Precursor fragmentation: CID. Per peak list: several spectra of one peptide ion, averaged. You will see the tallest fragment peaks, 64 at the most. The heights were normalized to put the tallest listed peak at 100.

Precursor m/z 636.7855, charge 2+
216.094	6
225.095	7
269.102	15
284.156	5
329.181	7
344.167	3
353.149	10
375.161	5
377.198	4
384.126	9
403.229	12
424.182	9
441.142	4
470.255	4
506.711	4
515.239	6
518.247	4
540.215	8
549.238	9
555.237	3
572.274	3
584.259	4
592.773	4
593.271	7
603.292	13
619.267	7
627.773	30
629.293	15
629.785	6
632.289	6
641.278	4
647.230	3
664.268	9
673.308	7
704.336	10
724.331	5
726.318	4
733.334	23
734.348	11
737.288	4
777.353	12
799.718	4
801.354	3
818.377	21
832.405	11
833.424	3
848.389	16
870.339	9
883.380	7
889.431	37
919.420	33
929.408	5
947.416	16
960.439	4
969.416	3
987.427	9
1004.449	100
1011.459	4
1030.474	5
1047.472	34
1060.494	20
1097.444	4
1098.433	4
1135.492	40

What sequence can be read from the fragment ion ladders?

The 2+ precursor ion, m/z 636.7855, has neutral mass 1271.556 Da.

From a start of water plus a proton (19.018), the y ions read from the C-terminal end:
y? 403.229: +384.211 = an unassigned stretch
y? 518.247: +115.018 = D
y? 632.289: +114.042 = N
y? 733.334: +101.045 = T
y? 832.405: +99.071 = V
y? 889.431: +57.026 = G
y? 1004.449: +115.018 = D
y? 1135.492: +131.043 = M
Going from the last y ion to the whole peptide (MH+): 137.07 = H

b series, reading in from the N-terminus, initial value a proton (1.007):
b2 269.102: +268.095 = maybe H + M; order not shown
b3 384.126: +115.024 = D
b4 441.142: +57.016 = G
b5 540.215: +99.073 = V
b? 870.339: +330.124 = an unassigned stretch
b? 969.416: +99.077 = V
Difference between MH+ less water and the last b ion: 285.14 = maybe E + R, or V + W; order not shown

Partial sequence: HMDGVTNDV{285.14}.

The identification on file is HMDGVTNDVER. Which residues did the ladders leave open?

285.14 Da is ER, whose residues add up to 285.144.
The peptide's calculated mass is 1271.556 Da.

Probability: 99%
Peaks accounted for: 216.094 internal-TN, 269.102 b2, 384.126 b3, 403.229 y3, 441.142 b4, 518.247 y4, 540.215 b5, 627.773 parent-H2O++, 632.289 y5, 733.334 y6, 734.348 y6 13C, 737.288 b7-H2O, 832.405 y7, 870.339 b8, 889.431 y8, 969.416 b9, 987.427 y9-NH3, 1004.449 y9, 1098.433 b10, 1135.492 y10